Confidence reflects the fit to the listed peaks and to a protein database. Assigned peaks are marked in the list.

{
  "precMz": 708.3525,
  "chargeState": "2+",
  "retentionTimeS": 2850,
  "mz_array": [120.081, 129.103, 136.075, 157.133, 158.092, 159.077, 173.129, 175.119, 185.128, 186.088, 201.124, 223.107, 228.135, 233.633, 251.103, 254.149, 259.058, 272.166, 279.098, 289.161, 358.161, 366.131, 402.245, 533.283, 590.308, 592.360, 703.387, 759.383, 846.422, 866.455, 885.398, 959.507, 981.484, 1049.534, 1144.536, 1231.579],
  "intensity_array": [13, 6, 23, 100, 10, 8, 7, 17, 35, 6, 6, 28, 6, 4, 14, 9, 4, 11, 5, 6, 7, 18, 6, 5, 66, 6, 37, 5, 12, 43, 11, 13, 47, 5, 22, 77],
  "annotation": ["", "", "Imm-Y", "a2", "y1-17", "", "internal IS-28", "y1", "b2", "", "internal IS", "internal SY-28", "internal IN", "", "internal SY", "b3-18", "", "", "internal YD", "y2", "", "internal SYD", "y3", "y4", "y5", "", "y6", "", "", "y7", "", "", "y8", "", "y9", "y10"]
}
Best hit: AISYDYLGMINR (near certain)
Formula: C63H98N16O19S
Intensity explained: 84%
From protein: Biotin carboxylase (lpg1829, Q5ZUG9)
Residues: 483-494
Precursor neutral mass: 1414.690 Da
Stretches of unproven order: A1-I2

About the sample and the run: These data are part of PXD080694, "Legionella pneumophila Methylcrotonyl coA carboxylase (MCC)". Species listed for the study: Legionella pneumophila subsp. pneumophila and Legionella pneumophila subsp. pneumophila str. Philadelphia 1. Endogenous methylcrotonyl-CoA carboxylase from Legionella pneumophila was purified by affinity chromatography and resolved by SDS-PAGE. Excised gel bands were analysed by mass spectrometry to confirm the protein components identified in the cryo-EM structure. Experimental condition: strain: Philadelphia 1 (ATCC 33152); extract: StrepXT affinity purification, SDS-PAGE gel band. Peptides were produced with trypsin as the protease. Analysis was carried out on Orbitrap Exploris 240.